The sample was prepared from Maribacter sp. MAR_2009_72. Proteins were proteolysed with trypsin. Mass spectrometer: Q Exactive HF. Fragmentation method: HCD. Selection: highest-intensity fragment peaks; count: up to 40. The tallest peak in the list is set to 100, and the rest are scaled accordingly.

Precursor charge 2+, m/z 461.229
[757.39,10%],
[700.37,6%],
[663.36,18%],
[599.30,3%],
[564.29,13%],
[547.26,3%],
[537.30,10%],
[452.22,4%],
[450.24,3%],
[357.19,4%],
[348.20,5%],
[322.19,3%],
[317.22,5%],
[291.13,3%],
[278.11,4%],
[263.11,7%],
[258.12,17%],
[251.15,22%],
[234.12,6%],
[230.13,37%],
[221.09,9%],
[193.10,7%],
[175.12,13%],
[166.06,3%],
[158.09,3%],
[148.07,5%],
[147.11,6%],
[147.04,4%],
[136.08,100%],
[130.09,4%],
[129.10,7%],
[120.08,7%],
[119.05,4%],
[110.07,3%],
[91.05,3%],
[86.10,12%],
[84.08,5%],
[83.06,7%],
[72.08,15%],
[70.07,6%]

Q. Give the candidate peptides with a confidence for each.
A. [Gln->pyro-Glu]-QFVNQFR (0.90)

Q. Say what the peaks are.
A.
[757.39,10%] ?,
[700.37,6%] ?,
[663.36,18%] y5,
[599.30,3%] ?,
[564.29,13%] y4,
[547.26,3%] y4-NH3,
[537.30,10%] ?,
[452.22,4%] parent-H2O²⁺,
[450.24,3%] y3,
[357.19,4%] ?,
[348.20,5%] ?,
[322.19,3%] y2,
[317.22,5%] ?,
[291.13,3%] ?,
[278.11,4%] ?,
[263.11,7%] ?,
[258.12,17%] ?,
[251.15,22%] ?,
[234.12,6%] ?,
[230.13,37%] ?,
[221.09,9%] ?,
[193.10,7%] ?,
[175.12,13%] y1,
[166.06,3%] ?,
[158.09,3%] y1-NH3,
[148.07,5%] ?,
[147.11,6%] ?,
[147.04,4%] ?,
[136.08,100%] ?,
[130.09,4%] ?,
[129.10,7%] ?,
[120.08,7%] immonium F,
[119.05,4%] ?,
[110.07,3%] ?,
[91.05,3%] ?,
[86.10,12%] ?,
[84.08,5%] ?,
[83.06,7%] ?,
[72.08,15%] immonium V,
[70.07,6%] ?

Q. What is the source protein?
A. Protein involved in gliding motility GldK (SAMN05192540_0622, A0A1H4JWI9, Maribacter dokdonensis), residues 297 to 303 (not unique: other genes encoding it, 2).

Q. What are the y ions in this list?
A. y1, y2, y3, y4 and y5.